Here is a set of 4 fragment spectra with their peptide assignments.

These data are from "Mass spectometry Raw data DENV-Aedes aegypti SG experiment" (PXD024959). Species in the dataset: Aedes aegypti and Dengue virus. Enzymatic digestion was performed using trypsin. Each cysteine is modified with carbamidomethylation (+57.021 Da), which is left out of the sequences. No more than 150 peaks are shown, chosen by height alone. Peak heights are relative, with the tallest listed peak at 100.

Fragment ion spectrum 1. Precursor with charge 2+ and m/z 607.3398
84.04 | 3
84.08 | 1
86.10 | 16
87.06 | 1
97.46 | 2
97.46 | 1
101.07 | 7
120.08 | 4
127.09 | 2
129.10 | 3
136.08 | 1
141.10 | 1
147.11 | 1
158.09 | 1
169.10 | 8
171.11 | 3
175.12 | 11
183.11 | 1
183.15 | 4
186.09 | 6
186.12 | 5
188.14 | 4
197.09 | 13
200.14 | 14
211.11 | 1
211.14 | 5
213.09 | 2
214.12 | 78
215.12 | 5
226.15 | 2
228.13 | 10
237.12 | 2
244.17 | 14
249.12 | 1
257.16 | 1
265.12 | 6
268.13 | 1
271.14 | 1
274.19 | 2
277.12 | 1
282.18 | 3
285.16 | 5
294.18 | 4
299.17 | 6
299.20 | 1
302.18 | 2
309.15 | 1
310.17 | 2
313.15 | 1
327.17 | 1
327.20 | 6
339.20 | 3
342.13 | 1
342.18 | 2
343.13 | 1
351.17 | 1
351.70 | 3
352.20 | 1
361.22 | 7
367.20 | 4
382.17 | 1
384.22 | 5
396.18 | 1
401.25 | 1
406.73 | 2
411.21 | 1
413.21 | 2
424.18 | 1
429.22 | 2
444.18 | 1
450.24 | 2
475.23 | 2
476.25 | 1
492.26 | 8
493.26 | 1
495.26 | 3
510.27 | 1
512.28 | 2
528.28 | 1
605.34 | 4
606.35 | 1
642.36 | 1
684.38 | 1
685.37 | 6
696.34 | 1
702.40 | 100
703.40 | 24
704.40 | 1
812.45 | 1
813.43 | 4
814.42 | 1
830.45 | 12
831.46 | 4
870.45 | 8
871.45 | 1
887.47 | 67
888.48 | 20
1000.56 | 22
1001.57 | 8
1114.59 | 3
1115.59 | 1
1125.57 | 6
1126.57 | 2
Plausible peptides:
* VNIGQPIMSVR (0.99)
Modified residues: none
Calculated mass: 1212.6649 Da
Assignments:
- 175.12: y(1)+ +R
- 274.19: y(2)+ +V
- 361.22: y(3)+ +S
- 492.26: y(4)+ +M
- 605.34: y(5)+ +I
- 702.40: y(6)+ +P
- 351.70: y(6)++
- 830.45: y(7)+ +Q
- 887.47: y(8)+ +G
- 1000.56: y(9)+ +I
- 1114.59: y(10)+ +N
- 214.12: b(2)+ +VN
- 327.20: b(3)+ +I
- 384.22: b(4)+ +G
- 512.28: b(5)+ +Q
- 158.09: y(1)-NH3+
- 257.16: y(2)-NH3+
- 475.23: y(4)-NH3+
- 684.38: y(6)-H2O+
- 685.37: y(6)-NH3+
- 812.45: y(7)-H2O+
- 813.43: y(7)-NH3+
- 406.73: y(7)-H2O++
- 870.45: y(8)-NH3+
- 197.09: b(2)-NH3+
- 310.17: b(3)-NH3+
- 367.20: b(4)-NH3+
- 495.26: b(5)-NH3+
- 186.12: a(2)+
- 171.11: IG internal
- 183.15: PI-CO internal
- 186.09: GQ internal
- 200.14: NI-CO internal
- 211.14: PI internal
- 228.13: NI internal
- 285.16: NIG internal
- 299.17: IGQ internal
- 339.20: QPI internal
- 342.18: PIM internal
- 413.21: NIGQ internal
- 429.22: PIMS internal
- 528.28: PIMSV internal
- 84.04: imm. Q-NH3
- 86.10: imm. L/I
- 87.06: imm. N
- 101.07: imm. Q
- 215.12: b(2)+ isotope
- 352.20: y(6)++ isotope
- 493.26: y(4)+ isotope
- 606.35: y(5)+ isotope
- 703.40: y(6)+ isotope
- 704.40: y(6)+ 2nd isotope
- 831.46: y(7)+ isotope
- 871.45: y(8)-NH3+ isotope
- 888.48: y(8)+ isotope
- 1001.57: y(9)+ isotope
- 1115.59: y(10)+ isotope

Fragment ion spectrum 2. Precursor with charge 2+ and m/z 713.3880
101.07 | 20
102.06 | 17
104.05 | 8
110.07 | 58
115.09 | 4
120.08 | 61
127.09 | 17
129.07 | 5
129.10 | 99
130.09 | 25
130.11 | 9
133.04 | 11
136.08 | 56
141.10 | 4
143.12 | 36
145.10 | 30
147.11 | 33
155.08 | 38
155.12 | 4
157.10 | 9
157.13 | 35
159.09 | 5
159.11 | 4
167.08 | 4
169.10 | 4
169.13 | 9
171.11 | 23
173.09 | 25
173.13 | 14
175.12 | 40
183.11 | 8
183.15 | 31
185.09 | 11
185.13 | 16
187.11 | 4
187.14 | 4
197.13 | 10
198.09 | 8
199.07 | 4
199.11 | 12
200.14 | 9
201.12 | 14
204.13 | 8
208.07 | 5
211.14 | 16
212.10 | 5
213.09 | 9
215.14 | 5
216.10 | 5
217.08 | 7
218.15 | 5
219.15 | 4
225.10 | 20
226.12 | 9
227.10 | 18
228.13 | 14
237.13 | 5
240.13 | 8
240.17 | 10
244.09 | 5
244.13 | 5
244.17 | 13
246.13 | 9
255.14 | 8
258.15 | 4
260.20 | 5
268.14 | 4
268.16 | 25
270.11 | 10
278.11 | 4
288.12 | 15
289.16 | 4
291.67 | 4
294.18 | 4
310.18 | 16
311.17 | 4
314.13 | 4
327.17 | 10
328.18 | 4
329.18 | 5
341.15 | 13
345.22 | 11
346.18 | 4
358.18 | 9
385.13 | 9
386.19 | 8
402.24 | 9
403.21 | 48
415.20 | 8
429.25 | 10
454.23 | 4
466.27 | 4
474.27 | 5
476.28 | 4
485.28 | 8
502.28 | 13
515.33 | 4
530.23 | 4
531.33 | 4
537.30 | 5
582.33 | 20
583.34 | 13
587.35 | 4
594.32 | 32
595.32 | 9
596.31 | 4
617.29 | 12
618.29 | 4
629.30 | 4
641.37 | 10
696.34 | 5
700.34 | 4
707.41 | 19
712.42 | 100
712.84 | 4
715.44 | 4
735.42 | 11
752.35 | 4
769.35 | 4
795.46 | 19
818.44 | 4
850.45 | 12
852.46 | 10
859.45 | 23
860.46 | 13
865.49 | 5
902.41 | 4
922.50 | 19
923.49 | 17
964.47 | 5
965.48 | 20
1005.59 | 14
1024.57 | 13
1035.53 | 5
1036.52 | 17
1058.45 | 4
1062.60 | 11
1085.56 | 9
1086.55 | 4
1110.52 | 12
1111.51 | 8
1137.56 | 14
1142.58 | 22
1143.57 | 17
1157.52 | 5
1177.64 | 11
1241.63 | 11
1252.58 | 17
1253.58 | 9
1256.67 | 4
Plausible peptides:
* GILGYSQIGAGVYK (0.99)
Modified residues: none
Calculated mass: 1424.7664 Da
Assignments:
- 147.11: y(1)+ +K
- 310.18: y(2)+ +Y
- 466.27: y(4)+ +GV
- 537.30: y(5)+ +A
- 594.32: y(6)+ +G
- 707.41: y(7)+ +I
- 922.50: y(9)+ +SQ
- 1085.56: y(10)+ +Y
- 1142.58: y(11)+ +G
- 171.11: b(2)+ +GI
- 129.10: y(1)-H2O+
- 130.09: y(1)-NH3+
- 818.44: y(8)-NH3+
- 143.12: a(2)+
- 101.07: imm. Q
- 136.08: imm. Y
- 130.11: y(1)-H2O+ isotope

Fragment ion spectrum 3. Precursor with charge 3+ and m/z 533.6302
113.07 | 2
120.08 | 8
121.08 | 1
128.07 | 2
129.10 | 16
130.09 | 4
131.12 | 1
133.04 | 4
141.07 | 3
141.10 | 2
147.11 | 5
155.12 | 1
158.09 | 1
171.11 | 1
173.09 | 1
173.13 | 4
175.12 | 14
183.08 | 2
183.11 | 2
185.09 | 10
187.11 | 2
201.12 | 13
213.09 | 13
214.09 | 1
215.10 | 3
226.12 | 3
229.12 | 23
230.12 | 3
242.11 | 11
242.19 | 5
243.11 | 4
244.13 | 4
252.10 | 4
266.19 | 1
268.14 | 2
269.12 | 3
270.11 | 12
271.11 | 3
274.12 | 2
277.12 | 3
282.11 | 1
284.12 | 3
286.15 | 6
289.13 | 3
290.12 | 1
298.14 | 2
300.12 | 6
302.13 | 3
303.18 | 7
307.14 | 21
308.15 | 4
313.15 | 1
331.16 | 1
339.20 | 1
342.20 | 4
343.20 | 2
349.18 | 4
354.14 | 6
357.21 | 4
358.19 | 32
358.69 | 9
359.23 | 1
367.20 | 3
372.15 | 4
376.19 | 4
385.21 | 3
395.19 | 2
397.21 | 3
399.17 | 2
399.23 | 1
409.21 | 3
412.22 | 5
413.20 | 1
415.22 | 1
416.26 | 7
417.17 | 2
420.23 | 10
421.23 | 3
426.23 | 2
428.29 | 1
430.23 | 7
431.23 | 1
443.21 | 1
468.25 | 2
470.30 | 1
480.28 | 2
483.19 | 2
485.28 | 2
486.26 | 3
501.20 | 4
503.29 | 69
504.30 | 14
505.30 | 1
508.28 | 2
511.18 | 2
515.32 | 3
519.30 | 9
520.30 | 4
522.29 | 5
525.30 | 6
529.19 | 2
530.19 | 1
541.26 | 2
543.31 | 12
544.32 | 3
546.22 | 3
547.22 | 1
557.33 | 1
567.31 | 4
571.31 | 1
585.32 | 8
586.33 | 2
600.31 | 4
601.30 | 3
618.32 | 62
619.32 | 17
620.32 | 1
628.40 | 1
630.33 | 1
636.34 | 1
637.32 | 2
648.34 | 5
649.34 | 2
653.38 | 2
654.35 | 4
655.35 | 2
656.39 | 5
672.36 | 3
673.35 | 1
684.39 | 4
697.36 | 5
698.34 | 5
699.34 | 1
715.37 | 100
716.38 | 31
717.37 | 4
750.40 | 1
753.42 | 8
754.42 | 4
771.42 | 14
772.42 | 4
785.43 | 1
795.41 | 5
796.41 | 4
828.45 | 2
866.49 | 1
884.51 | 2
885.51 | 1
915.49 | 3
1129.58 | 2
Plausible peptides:
* VEIKDVSLPDSLQR (0.99)
Modified residues: none
Calculated mass: 1597.8675 Da
Assignments:
- 175.12: y(1)+ +R
- 303.18: y(2)+ +Q
- 416.26: y(3)+ +L
- 503.29: y(4)+ +S
- 618.32: y(5)+ +D
- 715.37: y(6)+ +P
- 358.19: y(6)++
- 828.45: y(7)+ +L
- 915.49: y(8)+ +S
- 1129.58: y(10)+ +DV
- 750.40: y(13)++ +EIK
- 229.12: b(2)+ +VE
- 342.20: b(3)+ +I
- 470.30: b(4)+ +K
- 585.32: b(5)+ +D
- 684.39: b(6)+ +V
- 771.42: b(7)+ +S
- 884.51: b(8)+ +L
- 158.09: y(1)-NH3+
- 286.15: y(2)-NH3+
- 399.23: y(3)-NH3+
- 485.28: y(4)-H2O+
- 486.26: y(4)-NH3+
- 600.31: y(5)-H2O+
- 697.36: y(6)-H2O+
- 698.34: y(6)-NH3+
- 349.18: y(6)-H2O++
- 567.31: b(5)-H2O+
- 753.42: b(7)-H2O+
- 866.49: b(8)-H2O+
- 201.12: a(2)+
- 557.33: a(5)+
- 656.39: a(6)+
- 185.09: PD-CO internal
- 187.11: VS internal
- 213.09: PD internal
- 215.10: DV internal
- 242.19: IK internal
- 244.13: KD internal
- 282.11: PDS-H2O internal
- 284.12: DVS-H2O internal
- 300.12: PDS internal
- 302.13: DVS internal
- 343.20: KDV internal
- 357.21: IKD internal
- 413.20: SLPD internal
- 415.22: DVSL internal
- 430.23: KDVS internal
- 541.26: PDSLQ internal
- 214.09: PD internal isotope
- 230.12: b(2)+ isotope
- 358.69: y(6)++ isotope
- 431.23: KDVS internal isotope
- 504.30: y(4)+ isotope
- 505.30: y(4)+ 2nd isotope
- 586.33: b(5)+ isotope
- 619.32: y(5)+ isotope
- 620.32: y(5)+ 2nd isotope
- 699.34: y(6)-NH3+ isotope
- 716.38: y(6)+ isotope
- 717.37: y(6)+ 2nd isotope
- 754.42: b(7)-H2O+ isotope
- 772.42: b(7)+ isotope
- 885.51: b(8)+ isotope

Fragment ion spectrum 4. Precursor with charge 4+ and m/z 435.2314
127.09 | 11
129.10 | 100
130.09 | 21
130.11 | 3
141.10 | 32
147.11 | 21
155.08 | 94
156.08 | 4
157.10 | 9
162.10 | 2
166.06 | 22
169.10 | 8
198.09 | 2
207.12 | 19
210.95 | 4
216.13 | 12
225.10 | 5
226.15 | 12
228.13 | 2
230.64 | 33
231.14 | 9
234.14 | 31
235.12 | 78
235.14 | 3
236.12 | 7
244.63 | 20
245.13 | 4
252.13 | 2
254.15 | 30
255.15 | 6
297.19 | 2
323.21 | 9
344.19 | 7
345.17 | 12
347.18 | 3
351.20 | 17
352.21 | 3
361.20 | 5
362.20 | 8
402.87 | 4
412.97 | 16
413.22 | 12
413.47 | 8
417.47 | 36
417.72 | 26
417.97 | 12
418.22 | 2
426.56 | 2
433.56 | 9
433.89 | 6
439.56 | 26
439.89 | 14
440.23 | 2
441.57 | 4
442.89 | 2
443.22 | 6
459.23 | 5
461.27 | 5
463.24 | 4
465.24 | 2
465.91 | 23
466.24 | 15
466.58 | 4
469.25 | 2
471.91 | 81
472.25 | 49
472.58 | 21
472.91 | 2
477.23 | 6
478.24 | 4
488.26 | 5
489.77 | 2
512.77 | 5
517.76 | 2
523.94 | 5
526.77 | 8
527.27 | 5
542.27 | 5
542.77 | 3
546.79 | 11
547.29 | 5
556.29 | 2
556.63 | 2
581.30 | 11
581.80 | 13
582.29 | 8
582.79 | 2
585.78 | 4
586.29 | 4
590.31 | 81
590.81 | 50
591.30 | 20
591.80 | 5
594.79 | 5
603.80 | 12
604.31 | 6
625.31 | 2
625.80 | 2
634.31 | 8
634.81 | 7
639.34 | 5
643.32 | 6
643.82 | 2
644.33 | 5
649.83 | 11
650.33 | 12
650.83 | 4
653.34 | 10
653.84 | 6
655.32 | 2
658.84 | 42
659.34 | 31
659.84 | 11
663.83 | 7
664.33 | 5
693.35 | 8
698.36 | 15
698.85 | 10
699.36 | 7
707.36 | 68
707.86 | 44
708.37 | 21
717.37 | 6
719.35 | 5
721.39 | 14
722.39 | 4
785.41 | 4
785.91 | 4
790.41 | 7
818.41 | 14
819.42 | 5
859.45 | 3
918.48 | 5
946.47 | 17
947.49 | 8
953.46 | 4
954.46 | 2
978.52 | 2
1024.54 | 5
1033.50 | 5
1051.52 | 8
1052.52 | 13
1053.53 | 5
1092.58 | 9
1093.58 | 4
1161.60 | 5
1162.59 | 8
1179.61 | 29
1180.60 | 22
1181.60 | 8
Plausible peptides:
* APGVPHSNTRPYVQSK (0.99)
Modified residues: none
Calculated mass: 1736.8958 Da
Assignments:
- 147.11: y(1)+ +K
- 234.14: y(2)+ +S
- 362.20: y(3)+ +Q
- 461.27: y(4)+ +V
- 721.39: y(6)+ +PY
- 361.20: y(6)++
- 489.77: y(8)++ +TR
- 1092.58: y(9)+ +N
- 546.79: y(9)++
- 1179.61: y(10)+ +S
- 590.31: y(10)++
- 658.84: y(11)++ +H
- 439.56: y(11)+++
- 707.36: y(12)++ +P
- 471.91: y(12)+++
- 785.41: y(14)++ +GV
- 523.94: y(14)+++
- 556.29: y(15)+++ +P
- 417.47: y(15)++++
- 169.10: b(2)+ +AP
- 129.10: y(1)-H2O+
- 130.09: y(1)-NH3+
- 216.13: y(2)-H2O+
- 344.19: y(3)-H2O+
- 345.17: y(3)-NH3+
- 1161.60: y(10)-H2O+
- 1162.59: y(10)-NH3+
- 581.30: y(10)-H2O++
- 581.80: y(10)-NH3++
- 649.83: y(11)-H2O++
- 650.33: y(11)-NH3++
- 698.36: y(12)-H2O++
- 141.10: a(2)+
- 127.09: PG-CO internal
- 155.08: PG internal
- 157.10: GV internal
- 207.12: PH-CO internal
- 225.10: HS internal
- 228.13: VQ internal
- 235.12: PH internal
- 254.15: PGV internal
- 351.20: PGVP internal
- 459.23: SNTR internal
- 488.26: PGVPH internal
- 130.11: y(1)-H2O+ isotope
- 156.08: PG internal isotope
- 236.12: PH internal isotope
- 255.15: PGV internal isotope
- 352.21: PGVP internal isotope
- 417.72: y(15)++++ isotope
- 417.97: y(15)++++ 2nd isotope
- 418.22: y(15)++++ 3rd isotope
- 439.89: y(11)+++ isotope
- 440.23: y(11)+++ 2nd isotope
- 472.25: y(12)+++ isotope
- 472.58: y(12)+++ 2nd isotope
- 472.91: y(12)+++ 3rd isotope
- 547.29: y(9)++ isotope
- 556.63: y(15)+++ isotope
- 590.81: y(10)++ isotope
- 591.30: y(10)++ 2nd isotope
- 591.80: y(10)++ 3rd isotope
- 650.83: y(11)-NH3++ isotope
- 659.34: y(11)++ isotope
- 659.84: y(11)++ 2nd isotope
- 698.85: y(12)-H2O++ isotope
- 699.36: y(12)-H2O++ 2nd isotope
- 707.86: y(12)++ isotope
- 708.37: y(12)++ 2nd isotope
- 722.39: y(6)+ isotope
- 785.91: y(14)++ isotope